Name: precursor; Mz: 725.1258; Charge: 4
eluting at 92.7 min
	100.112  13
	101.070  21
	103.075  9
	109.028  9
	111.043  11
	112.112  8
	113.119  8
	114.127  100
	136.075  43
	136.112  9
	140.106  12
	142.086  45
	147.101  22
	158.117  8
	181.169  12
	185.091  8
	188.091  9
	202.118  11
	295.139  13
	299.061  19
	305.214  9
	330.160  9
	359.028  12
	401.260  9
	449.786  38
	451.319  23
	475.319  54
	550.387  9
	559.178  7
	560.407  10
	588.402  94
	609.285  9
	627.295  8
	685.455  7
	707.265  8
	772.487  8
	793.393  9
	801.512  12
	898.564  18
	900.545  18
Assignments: 101.070 (imm Q), 136.075 (imm Y), 305.214 (intact tag), 451.319 (y1), 475.319 (b2), 550.387 (y2), 560.407 (a3), 588.402 (b3), 685.455 (b4), 772.487 (b5), 801.512 (y5-64), 898.564 (y6-64), 900.545 (b6)
Putative IDs:
- (tmtpro)-GLLPSQY(ph)GQEVYDTPPM(ox)AVK(tmtpro) 0.50
- (tmtpro)-GLLPSQYGQEVY(ph)DTPPM(ox)AVK(tmtpro) 0.30
- (tmtpro)-GLLPSQYGQEVYDT(ph)PPM(ox)AVK(tmtpro) 0.10
Positional isomers that this scan does not fully resolve.
Protein match: Breast cancer anti-estrogen resistance protein 1 (BCAR1, P56945)
Position in protein: 256-275
Species: Homo sapiens

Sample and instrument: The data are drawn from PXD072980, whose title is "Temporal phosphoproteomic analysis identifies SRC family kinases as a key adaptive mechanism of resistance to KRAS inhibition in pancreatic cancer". Sample species: Homo sapiens. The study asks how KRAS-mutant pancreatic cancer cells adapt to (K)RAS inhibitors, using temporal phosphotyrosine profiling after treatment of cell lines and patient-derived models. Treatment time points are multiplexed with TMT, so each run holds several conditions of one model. Experimental condition: strain: SW1990; material: pancreatic cancer cells. Proteolysis was carried out with trypsin. Instrument = Orbitrap Exploris 480; fragmentation = HCD.